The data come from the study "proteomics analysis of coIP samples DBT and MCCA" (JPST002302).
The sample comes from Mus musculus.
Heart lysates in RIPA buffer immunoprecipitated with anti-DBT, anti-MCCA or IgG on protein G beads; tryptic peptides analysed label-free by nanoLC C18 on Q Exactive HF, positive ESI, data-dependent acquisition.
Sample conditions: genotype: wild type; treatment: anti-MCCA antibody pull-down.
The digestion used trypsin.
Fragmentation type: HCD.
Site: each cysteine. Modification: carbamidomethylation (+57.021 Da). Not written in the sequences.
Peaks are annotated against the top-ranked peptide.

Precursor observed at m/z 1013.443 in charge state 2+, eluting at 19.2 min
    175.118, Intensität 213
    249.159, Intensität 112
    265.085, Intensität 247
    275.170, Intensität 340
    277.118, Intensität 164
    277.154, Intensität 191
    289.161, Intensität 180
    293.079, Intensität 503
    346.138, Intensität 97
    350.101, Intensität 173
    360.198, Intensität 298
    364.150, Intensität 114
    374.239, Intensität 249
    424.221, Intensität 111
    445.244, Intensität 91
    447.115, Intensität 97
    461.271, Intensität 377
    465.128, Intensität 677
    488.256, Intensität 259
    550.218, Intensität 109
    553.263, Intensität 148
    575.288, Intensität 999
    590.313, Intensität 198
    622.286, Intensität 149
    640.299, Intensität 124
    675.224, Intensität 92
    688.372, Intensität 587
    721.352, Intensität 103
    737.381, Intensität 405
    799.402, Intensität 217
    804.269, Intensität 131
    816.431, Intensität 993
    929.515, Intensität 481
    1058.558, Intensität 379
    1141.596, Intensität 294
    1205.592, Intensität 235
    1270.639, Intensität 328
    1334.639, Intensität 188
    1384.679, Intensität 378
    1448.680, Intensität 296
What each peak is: 175.118 -> y1+; 289.161 -> y2+; 360.198 -> y3+; 488.256 -> y4+; 575.288 -> y5+; 688.372 -> y6+; 816.431 -> y7+; 929.515 -> y8+; 1058.558 -> y9+; 1205.592 -> y10+; 1334.639 -> y11+; 1448.680 -> y12+; 293.079 -> b2+; 350.101 -> b3+; 465.128 -> b4+; 799.402 -> y7-NH3+; 1141.596 -> y10-CH4SO+; 1270.639 -> y11-CH4SO+; 1384.679 -> y12-CH4SO+; 447.115 -> b4-H2O+; 675.224 -> b6-NH3+; 804.269 -> b7-NH3+; 265.085 -> a2+
Suggested sequence: M[Dioxidation]EGDLNEM[Oxidation]EIQLSQANR
Certainty: fairly confident
Modifications: dioxidation on M1 and oxidation on M8; Molecular formula: C79H132N24O34S2; Calculated mass: 2024.8779 Da; Share of listed intensity explained: 73%; Cleavages seen: 15 of 16; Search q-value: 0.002; Precursor neutral mass: 2024.871 Da; Residues whose order the peaks leave open: M1-E2